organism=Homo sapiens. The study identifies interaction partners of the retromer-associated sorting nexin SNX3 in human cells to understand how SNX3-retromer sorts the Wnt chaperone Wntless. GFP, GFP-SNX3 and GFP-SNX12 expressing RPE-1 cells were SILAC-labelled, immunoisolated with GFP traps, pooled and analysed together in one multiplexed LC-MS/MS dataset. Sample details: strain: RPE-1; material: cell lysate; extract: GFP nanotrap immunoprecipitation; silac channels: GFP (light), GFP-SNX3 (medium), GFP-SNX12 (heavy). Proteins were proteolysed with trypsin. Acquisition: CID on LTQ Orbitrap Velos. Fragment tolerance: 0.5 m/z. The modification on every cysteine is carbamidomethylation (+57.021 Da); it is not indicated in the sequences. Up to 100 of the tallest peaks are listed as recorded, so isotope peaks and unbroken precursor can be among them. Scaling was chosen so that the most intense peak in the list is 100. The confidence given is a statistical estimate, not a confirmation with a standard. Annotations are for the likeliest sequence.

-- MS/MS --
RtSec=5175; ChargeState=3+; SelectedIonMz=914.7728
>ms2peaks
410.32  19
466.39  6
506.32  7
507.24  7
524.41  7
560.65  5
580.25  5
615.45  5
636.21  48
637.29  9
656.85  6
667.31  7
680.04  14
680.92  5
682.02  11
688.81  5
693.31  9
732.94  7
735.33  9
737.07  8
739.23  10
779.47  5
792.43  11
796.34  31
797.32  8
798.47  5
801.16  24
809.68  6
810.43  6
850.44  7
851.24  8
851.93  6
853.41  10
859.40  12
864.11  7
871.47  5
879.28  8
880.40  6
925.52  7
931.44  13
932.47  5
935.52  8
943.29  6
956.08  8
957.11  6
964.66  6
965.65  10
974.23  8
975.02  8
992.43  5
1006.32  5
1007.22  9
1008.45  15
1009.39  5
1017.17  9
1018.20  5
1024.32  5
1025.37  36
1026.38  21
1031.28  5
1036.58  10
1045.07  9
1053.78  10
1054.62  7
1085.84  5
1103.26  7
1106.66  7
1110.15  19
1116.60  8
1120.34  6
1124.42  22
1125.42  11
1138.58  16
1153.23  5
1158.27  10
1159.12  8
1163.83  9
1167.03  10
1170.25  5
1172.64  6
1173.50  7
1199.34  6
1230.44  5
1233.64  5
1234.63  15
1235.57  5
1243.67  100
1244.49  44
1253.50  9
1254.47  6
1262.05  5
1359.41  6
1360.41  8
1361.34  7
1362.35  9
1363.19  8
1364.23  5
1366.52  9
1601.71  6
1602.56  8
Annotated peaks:
636.21 → y5
796.34 → y6
1025.37 → y8
1124.42 → y9
1253.50 → y10
1366.52 → y11
1017.17 → y17^2
1110.15 → y18^2
1138.58 → y19^2
1243.67 → y21^2
688.81 → b12^2
859.40 → b15^2
1053.78 → b18^2
1167.03 → b20^2
879.28 → y7-H2O
739.23 → y12-H2O^2
1234.63 → y21-H2O^2
507.24 → b5-NH3
693.31 → b6-NH3
1230.44 → b11-NH3
1045.07 → b18-H2O^2
637.29 → y5+i
1026.38 → y8+i
1125.42 → y9+i
1254.47 → y10+i
ID: QQPLGWSNHQAELEVQTCPEPQR[+10.0083]
Probability: 99%
Monoisotopic mass: 2741.2855 Da; Mass error: +4.0 ppm; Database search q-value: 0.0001; Taxon: Homo sapiens